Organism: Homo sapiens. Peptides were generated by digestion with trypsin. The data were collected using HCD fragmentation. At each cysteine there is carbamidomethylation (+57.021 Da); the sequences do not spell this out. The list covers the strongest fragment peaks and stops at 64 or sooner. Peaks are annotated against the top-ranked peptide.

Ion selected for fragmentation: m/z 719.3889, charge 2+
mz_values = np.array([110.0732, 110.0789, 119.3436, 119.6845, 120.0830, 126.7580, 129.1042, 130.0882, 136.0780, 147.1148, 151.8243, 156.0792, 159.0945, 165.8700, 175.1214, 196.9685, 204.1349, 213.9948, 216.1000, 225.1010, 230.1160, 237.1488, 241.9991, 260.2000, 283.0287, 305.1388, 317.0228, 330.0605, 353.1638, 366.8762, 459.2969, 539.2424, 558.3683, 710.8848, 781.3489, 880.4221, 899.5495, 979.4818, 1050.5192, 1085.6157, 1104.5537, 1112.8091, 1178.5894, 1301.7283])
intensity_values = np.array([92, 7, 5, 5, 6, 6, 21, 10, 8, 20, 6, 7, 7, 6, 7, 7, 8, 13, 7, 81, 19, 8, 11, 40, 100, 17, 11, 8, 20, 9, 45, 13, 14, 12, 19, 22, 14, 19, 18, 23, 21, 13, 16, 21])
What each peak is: y1 = 147.1148; y2 = 260.2000; y4 = 459.2969; y5 = 558.3683; y8 = 899.5495; y9 = 1085.6157; b2 = 225.1010; b3 = 353.1638; b4 = 539.2424; b6 = 781.3489; b7 = 880.4221; b8 = 979.4818; b9 = 1050.5192; b10 = 1178.5894; y1-H2O = 129.1042; y1-NH3 = 130.0882; p-NH3++ = 710.8848; internal-SQ = 216.1000; imm H = 110.0732; imm W = 159.0945
Best match: HSQWQNVVAQIK, probability 0.99
Elemental formula: C64H100N20O18; Matched intensity: 61%; Organism: Homo sapiens; Stretches of unproven order: H1-S2, Q5-N6